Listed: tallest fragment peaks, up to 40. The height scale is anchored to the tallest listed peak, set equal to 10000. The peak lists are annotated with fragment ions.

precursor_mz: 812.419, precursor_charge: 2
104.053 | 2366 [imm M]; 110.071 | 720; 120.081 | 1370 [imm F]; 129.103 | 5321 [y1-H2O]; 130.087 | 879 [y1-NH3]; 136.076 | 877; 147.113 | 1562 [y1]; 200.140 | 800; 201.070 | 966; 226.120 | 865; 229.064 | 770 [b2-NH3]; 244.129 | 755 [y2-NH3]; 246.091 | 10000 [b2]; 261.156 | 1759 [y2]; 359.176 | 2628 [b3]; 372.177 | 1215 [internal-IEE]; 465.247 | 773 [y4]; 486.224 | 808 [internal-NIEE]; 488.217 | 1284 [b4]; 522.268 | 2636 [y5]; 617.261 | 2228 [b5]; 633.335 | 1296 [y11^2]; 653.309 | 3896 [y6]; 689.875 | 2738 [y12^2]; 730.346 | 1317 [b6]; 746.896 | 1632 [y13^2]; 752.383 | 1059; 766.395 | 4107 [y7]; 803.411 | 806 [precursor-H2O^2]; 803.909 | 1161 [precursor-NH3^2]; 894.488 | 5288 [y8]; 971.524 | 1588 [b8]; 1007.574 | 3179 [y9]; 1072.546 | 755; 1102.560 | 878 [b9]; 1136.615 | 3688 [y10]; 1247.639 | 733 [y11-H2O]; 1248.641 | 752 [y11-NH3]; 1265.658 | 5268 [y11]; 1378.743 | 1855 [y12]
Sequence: MNIEEIKIMGGFNK (prob. 0.99)
Mods: none
Monoisotopic mass: 1622.8160 Da
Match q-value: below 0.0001
Protein: ABC transporter ATPase subunit (MMP0272, Q6M0J8)
Protein positions: 1-14
Species: Methanococcus maripaludis

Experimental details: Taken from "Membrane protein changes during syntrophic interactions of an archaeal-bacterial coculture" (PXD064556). Species in the dataset: Nitratidesulfovibrio vulgaris str. Hildenborough and Methanococcus maripaludis S2. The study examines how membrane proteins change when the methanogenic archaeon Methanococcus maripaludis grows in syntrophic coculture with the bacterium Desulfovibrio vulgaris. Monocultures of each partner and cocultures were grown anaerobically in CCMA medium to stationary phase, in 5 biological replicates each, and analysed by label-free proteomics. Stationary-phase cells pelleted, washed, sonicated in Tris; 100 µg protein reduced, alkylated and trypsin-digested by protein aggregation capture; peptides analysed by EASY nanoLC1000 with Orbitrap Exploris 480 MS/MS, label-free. Sample details: treatment: monoculture; material: whole cells; medium: CCMA medium, anaerobic, 37 °C; time: stationary phase. Proteolysis: trypsin. Measured on Orbitrap Exploris 480 (HCD).